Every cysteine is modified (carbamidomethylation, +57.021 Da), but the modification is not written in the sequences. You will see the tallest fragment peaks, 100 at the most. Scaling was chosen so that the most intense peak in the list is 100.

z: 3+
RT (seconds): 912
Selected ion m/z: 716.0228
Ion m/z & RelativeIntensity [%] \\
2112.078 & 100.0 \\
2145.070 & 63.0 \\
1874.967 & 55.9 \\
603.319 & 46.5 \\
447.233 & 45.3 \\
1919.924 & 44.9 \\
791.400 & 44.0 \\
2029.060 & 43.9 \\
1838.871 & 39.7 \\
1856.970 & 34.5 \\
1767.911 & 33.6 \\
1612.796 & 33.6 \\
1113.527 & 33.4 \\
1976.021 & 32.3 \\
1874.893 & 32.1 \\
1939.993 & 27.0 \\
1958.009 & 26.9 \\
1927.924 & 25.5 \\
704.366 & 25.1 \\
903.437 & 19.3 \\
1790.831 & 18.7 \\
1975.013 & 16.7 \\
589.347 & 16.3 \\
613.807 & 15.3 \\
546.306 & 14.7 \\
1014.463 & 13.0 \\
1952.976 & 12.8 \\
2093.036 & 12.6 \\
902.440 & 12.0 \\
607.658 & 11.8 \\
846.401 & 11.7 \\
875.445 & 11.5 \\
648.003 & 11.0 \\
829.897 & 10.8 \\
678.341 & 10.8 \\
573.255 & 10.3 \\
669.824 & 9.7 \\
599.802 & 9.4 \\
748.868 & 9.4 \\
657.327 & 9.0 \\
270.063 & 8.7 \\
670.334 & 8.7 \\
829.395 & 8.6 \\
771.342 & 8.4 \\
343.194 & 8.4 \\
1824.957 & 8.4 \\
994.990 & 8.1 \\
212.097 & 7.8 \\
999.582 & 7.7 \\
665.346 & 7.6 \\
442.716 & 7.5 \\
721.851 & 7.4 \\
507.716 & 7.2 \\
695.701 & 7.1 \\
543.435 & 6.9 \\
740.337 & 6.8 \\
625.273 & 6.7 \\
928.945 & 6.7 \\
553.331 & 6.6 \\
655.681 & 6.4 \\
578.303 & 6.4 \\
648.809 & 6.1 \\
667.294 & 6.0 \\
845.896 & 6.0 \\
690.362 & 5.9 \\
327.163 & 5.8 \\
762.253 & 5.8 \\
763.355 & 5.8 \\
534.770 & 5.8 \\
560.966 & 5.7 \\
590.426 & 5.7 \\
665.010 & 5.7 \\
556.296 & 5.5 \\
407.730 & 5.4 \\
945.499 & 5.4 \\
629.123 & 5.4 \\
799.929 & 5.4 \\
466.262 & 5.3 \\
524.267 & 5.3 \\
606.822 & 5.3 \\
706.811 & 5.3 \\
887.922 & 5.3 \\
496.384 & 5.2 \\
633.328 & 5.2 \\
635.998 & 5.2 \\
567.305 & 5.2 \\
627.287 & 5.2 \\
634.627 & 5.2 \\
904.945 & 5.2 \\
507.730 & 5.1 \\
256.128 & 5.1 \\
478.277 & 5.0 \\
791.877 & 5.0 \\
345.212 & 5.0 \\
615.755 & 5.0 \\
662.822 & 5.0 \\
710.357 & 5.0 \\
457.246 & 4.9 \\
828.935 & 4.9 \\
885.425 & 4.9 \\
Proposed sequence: GTIAFDTHGNVIESTGVGSQR (high)
PTMs: none
Chemical formula: C90H144N28O33
Error: +0.7 ppm
Matched intensity: 24%
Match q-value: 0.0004
Source protein: Protein EGO2 (EGO2, Q3E830)
Peak labels: 343.194: b4, 447.233: y4, 507.730: b10 2+, 546.306: y5, 603.319: y6, 613.807: b12 2+, 669.824: b13-NH3 2+, 678.341: b13 2+, 704.366: y7, 710.357: precursor-NH3 3+, 721.851: b14 2+, 763.355: b15-H2O 2+, 791.400: y8, 791.877: b16-H2O 2+, 902.440: y17 2+, 928.945: y18-H2O 2+, 1014.463: b10, 1113.527: b11, 1874.893: y18

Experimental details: The biological material was derived from Saccharomyces cerevisiae. Sample conditions: strain: BY4741; material: isolated vacuoles; genotype: wild type; time: stationary phase. Proteins were subjected to digestion with trypsin. Data were collected on timsTOF Pro.